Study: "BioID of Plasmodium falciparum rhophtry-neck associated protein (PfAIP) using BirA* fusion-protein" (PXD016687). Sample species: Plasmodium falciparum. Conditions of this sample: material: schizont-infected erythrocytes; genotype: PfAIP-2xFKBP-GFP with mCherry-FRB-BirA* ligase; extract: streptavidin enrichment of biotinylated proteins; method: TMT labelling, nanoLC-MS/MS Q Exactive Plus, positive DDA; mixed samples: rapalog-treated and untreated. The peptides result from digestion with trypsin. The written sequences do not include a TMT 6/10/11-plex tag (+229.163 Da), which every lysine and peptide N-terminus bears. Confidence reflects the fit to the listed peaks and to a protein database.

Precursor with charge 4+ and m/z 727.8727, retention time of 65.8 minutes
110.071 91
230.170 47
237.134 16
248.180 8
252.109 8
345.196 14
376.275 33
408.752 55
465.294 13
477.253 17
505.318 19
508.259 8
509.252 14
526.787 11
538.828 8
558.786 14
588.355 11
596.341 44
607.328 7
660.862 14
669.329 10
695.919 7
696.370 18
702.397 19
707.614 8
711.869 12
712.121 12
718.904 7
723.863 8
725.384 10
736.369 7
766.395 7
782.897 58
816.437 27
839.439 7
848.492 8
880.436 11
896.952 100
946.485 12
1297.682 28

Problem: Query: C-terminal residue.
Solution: The residue is lysine (K).

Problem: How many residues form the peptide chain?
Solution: 18 residues.

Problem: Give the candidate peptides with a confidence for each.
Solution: NKDIFDEEDIDVHNNM[+15.9949]EK
Probability: 99%

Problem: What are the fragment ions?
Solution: b11++ at 896.952; H immonium at 110.071; b9++ at 782.897; b3++ at 408.752; intact tag at 230.170; b6++ at 596.341; y1+ at 376.275; y5-CH4SO+ at 816.437; y2+ at 505.318; y4-CH4SO+ at 702.397; y6-CH4SO++ at 477.253; int. VH at 237.134; y6++ at 509.252; b7++ at 660.862; y7++ at 558.786; b4++ at 465.294; parent-CH4SO++++ isotope at 712.121; parent-CH4SO++++ at 711.869; b12++ at 946.485; y5+ at 880.436; y3-CH4SO+ at 588.355; y7-CH4SO++ at 526.787; b8++ at 725.384; b5++ at 538.828; int. HN at 252.109; y4+ at 766.395; b10++ at 839.439

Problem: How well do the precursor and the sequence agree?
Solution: Computed m/z 727.8705, giving +3.0 ppm error.

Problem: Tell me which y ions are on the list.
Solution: y1, y2, y4, y5, y6 and y7.

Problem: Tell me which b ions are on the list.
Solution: b3, b4, b5, b6, b7, b8, b9, b10, b11 and b12.

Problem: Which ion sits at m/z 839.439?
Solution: For m/z 839.439, the assignment is b10++: the first 10 residues (NKDIFDEEDI), charge 2+.